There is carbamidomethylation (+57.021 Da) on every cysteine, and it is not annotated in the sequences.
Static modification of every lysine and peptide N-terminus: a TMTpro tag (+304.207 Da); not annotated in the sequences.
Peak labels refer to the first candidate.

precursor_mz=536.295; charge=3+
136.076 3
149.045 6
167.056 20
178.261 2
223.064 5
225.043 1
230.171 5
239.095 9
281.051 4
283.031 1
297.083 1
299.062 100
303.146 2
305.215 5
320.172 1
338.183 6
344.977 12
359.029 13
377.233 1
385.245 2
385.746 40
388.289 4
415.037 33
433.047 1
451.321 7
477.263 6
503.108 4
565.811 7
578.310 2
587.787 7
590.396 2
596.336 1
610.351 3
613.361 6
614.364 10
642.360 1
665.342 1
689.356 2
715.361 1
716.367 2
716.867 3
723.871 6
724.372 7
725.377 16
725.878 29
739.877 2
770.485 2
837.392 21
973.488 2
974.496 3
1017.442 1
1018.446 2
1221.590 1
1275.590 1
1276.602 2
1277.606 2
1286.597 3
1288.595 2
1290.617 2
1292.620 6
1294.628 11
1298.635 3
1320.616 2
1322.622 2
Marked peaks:
451.321,y1+ +K
770.485,y3+ +YR
385.746,y3++
565.811,y7++
477.263,b2+ +GD
578.310,b3+ +T
665.342,b4+ +S
837.392,b6+ +GD
590.396,y2-NH3+
377.233,y3-NH3++
136.076,Imm-Y
305.215,cleaved tag
Assignment: GDTSGDYRK
Chance of being right: 99%
Elemental formula: C56[13C]14H113N15[15N]4O23
Calculated monoisotopic mass: 1605.8608 Da
Explained intensity: 21%
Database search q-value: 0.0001
Neutral mass: 1605.863 Da
Order not fixed by the main ion series: G1-D2, G5-D6, Y7-R8

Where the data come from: Species: Mus musculus. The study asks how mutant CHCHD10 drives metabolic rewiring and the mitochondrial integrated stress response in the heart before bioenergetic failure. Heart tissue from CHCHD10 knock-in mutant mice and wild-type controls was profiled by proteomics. Sample conditions: material: heart. Enzyme used for proteolysis: trypsin. Tandem mass spectra were obtained on Orbitrap Fusion Lumos by means of HCD fragmentation.